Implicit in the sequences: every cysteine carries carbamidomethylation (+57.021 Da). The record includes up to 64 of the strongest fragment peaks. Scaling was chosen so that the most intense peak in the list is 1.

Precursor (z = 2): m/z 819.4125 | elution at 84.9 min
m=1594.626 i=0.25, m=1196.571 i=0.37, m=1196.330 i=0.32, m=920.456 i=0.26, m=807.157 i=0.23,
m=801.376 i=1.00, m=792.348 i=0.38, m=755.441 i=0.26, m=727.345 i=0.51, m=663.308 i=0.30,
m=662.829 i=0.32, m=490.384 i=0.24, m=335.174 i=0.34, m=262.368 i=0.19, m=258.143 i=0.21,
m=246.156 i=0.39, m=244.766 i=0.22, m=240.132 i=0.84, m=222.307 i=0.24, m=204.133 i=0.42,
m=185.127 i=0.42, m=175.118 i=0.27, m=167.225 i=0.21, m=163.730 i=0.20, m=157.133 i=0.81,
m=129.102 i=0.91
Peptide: AIEKFEKEAQEMGK (secure)
PTMs: none | Calculated mass: 1636.8131 Da | Mass error: -1.6 ppm | Share of listed intensity explained: 60% | Cleavages seen: 8 of 13 | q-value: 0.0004 | Observed mass: 1636.810 Da | Residues the ladder does not order: A1-I2, F5-E6, A9-E11, G13-K14
Peak labels:
ion	m/z
y_2	204.133
y_3	335.174
y_6	663.308
y_7	792.348
y_8	920.456
y_10	1196.571
y_11++	662.829
y_12++	727.345
b_2	185.127
y_1-H2O	129.102
a_2	157.133
int(EK-H2O)	240.132
int(EK)	258.143

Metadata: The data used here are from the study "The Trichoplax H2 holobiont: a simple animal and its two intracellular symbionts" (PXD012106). The analysed material came from Trichoplax sp. H2. Experimental condition: material: whole animals. The sample was digested using trypsin. Mass spectrometer Q Exactive, fragmentation HCD.